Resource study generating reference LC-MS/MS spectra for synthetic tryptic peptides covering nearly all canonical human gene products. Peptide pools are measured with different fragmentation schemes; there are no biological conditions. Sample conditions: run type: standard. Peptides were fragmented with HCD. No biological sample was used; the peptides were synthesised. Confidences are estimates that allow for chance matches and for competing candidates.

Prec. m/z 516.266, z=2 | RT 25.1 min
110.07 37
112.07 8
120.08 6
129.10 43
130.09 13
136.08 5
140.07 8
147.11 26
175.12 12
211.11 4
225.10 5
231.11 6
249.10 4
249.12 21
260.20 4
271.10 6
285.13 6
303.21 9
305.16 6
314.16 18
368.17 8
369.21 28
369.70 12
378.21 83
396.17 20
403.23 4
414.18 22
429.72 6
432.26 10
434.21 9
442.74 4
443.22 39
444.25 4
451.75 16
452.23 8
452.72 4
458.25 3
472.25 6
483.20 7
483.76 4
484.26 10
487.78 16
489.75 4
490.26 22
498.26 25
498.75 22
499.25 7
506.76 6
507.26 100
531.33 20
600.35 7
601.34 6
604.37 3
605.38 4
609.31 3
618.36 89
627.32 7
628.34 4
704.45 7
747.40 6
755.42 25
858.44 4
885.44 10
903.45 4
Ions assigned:
110.07  imm(H)
120.08  imm(F)
129.10  y1-H2O
130.09  y1-NH3
147.11  y1
225.10  HS internal
249.12  a2
285.13  FH internal
303.21  y2
369.21  y6-H2O(2+)
378.21  y6(2+)
396.17  b3-H2O
414.18  b3
432.26  y3
434.21  b7-H2O(2+)
442.74  y7-H2O(2+)
443.22  b7(2+)
451.75  y7(2+)
472.25  SVER internal
483.20  b4-H2O
507.26  precursor-H2O(2+)
531.33  y4
600.35  y5-H2O
618.36  y5
755.42  y6
Best hit: EFHSVERK
Probability correct: 99%
Modifications: none
Molecular formula: C45H70N14O14
Monoisotopic mass: 1030.5196 Da
Intensity explained: 68%
Cleavages seen: 7 of 7
Order taken from the database: none